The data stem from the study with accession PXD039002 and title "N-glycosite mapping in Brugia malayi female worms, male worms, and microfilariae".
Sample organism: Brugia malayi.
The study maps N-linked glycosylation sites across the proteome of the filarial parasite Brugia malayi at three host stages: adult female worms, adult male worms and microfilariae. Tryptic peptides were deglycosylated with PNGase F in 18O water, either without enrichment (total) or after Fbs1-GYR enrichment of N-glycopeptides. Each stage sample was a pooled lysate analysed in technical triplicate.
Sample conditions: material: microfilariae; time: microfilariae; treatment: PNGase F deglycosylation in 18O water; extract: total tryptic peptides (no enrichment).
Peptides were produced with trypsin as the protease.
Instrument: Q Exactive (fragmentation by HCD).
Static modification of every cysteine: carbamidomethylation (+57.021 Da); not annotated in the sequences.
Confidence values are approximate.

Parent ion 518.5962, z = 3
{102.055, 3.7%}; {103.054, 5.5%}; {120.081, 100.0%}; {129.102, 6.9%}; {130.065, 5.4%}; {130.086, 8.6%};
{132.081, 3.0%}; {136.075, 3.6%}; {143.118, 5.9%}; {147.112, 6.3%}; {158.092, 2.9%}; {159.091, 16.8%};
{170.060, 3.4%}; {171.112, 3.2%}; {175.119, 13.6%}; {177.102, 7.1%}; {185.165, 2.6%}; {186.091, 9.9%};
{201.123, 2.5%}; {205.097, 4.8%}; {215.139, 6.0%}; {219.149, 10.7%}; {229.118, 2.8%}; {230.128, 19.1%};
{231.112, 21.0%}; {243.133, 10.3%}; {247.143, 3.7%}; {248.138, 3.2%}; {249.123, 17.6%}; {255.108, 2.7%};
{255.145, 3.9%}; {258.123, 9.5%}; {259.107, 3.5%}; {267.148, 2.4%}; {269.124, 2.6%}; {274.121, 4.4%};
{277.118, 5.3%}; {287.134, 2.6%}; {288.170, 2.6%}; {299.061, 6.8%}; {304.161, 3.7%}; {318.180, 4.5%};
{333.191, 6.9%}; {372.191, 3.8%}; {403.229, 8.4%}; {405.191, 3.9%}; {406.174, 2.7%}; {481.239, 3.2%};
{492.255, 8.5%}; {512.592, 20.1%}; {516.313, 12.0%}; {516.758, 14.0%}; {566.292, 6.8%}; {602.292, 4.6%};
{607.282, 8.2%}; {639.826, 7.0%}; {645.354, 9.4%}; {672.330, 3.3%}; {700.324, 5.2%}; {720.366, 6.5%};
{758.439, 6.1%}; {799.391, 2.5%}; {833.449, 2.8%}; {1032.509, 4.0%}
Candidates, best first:
- QFFVAVDREEWK (99%)
Mods: none; Elemental formula: C73H104N18O20; Calculated monoisotopic mass: 1552.7674 Da; Precursor mass error: -0.4 ppm; Matched intensity: 51%; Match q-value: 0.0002; Stretches of unproven order: Q1-F2, V6-E10
Interpreted peaks: 147.11 = y1; 333.19 = y2; 481.24 = y7^2; 1032.51 = y8; 516.76 = y8^2; 566.29 = y9^2; 639.83 = y10^2; 129.10 = y1-H2O; 130.09 = y1-NH3; 287.13 = y4-H2O^2; 258.12 = b2-H2O; 259.11 = b2-NH3; 405.19 = b3-H2O; 406.17 = b3-NH3; 602.29 = b10-H2O^2; 248.14 = a2; 512.59 = parent-H2O^3; 143.12 = internal VA-CO; 171.11 = internal VA; 219.15 = internal FV-CO; 247.14 = internal FV; 318.18 = internal FVA; 102.06 = immonium E; 120.08 = immonium F; 159.09 = immonium W